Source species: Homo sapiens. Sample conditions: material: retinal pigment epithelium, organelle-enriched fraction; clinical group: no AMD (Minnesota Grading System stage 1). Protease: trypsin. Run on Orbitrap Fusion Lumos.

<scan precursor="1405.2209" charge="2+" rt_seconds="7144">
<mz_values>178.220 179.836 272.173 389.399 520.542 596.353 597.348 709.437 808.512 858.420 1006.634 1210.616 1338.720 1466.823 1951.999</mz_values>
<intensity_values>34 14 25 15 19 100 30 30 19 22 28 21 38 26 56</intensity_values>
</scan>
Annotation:
- 272.173: y2+
- 596.353: y6+
- 709.437: y7+
- 808.512: y8+
- 1006.634: y10+
- 1338.720: y13+
- 1466.823: y14+
- 1951.999: y18+
- 858.420: b8+
Match: GYLGPEQLPDC(cam)LKGC(cam)DVVVIPAGVPR
Confidence in the match: highly likely
Mods: carbamidomethylation on C11 and carbamidomethylation on C15 | Elemental formula: C124H201N33O37S2 | Precursor error: -1.1 ppm | Backbone bonds with an ion: 8 of 25 | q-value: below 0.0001 | Protein match: Malate dehydrogenase, mitochondrial (MDH2, P40926) | Location: 79-104 | Order not shown by the fragments: G1-L8, P9-L12, G14-D16, P21-V24, P25-R26